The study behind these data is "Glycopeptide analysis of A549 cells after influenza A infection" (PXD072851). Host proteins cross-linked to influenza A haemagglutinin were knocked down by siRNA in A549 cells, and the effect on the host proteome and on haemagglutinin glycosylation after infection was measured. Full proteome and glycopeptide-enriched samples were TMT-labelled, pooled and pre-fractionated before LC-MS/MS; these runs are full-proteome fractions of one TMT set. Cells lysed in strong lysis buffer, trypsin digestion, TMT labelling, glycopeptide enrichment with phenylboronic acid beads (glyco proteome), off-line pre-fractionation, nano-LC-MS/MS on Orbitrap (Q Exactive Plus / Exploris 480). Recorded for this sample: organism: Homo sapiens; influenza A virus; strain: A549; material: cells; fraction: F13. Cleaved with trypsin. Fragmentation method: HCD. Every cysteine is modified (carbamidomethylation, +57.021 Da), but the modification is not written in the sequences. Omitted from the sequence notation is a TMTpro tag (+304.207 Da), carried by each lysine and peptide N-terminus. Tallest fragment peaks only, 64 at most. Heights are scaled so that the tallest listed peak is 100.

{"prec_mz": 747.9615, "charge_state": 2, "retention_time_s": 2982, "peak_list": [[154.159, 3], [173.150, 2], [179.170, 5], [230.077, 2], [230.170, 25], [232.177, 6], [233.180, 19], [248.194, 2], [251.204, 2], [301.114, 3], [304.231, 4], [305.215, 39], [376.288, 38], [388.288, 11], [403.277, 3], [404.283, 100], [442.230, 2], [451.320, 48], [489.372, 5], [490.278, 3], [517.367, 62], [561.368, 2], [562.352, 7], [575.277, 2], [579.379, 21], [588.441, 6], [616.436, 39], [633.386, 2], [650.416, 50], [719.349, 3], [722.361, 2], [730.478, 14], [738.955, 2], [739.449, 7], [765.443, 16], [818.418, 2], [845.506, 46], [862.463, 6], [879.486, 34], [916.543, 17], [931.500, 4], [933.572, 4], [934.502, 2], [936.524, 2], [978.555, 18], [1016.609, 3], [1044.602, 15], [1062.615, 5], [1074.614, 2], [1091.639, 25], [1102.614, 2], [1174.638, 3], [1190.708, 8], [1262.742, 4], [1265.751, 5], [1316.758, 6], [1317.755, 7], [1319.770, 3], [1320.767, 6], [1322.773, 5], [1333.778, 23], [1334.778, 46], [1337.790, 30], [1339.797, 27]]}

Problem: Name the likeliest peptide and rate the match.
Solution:
1. VLVNDAQK (0.99)

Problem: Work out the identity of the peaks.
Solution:
internal-ND 230.077
internal-NDA 301.114
cleaved tag 305.215
a1 376.288
b1 404.283
internal-LVND 442.230
y1 451.320
a2 489.372
b2 517.367
y2-H2O 561.368
y2-NH3 562.352
y2 579.379
a3 588.441
b3 616.436
y3-NH3 633.386
y3 650.416
b4 730.478
precursor-H2O²⁺ 738.955
precursor-NH3²⁺ 739.449
y4 765.443
b5 845.506
y5-NH3 862.463
y5 879.486
b6 916.543
y6 978.555
a7 1016.609
b7 1044.602
y7-NH3 1074.614
y7 1091.639

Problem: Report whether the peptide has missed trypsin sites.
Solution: Missed sites: 0.

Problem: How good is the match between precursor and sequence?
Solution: Expected m/z 747.9604; deviation +1.5 ppm.

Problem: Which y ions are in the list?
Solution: y1, y2, y3, y4, y5, y6 and y7.